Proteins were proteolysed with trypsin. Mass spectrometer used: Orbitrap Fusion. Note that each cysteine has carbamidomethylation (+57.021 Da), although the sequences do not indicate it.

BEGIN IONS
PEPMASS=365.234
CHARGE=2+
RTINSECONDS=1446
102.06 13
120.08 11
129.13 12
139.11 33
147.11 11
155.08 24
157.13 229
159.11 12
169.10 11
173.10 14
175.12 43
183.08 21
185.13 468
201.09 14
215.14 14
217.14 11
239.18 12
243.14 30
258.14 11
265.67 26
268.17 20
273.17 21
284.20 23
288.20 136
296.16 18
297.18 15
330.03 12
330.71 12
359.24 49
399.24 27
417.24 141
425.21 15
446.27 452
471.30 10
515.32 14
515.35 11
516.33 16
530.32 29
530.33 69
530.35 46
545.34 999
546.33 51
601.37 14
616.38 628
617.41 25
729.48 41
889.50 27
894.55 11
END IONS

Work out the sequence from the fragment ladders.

The neutral mass is 728.453 Da for the 2+ precursor at m/z 365.234.

y ions: C-terminus first, starting mass water plus a proton (19.018):
y1 175.12: +156.10 = R
y2 288.20: +113.08 = L/I
y3 359.24: +71.04 = A
y4 446.27: +87.03 = S
y5 545.34: +99.07 = V
y6 616.38: +71.04 = A
From the last y ion up to MH+: 113.08 = L/I

b fragments, read from the N-terminus, starting with one proton (1.007):
b2 185.13: +184.12 = a gap that may be A + L/I (this step gives no order)
b3 284.20: +99.07 = V

The peptide in the match is IAVSAIR, at 728.454 Da by calculation. The masses do not tell L from I, so that choice is not read from the ladders.

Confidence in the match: 99%
Interpreted peaks: a2 = 157.13, y1 = 175.12, b2 = 185.13, AVS internal = 258.14, y5(2+) = 273.17, b3 = 284.20, y2 = 288.20, y3 = 359.24, y4 = 446.27, y5 = 545.34, y6 = 616.38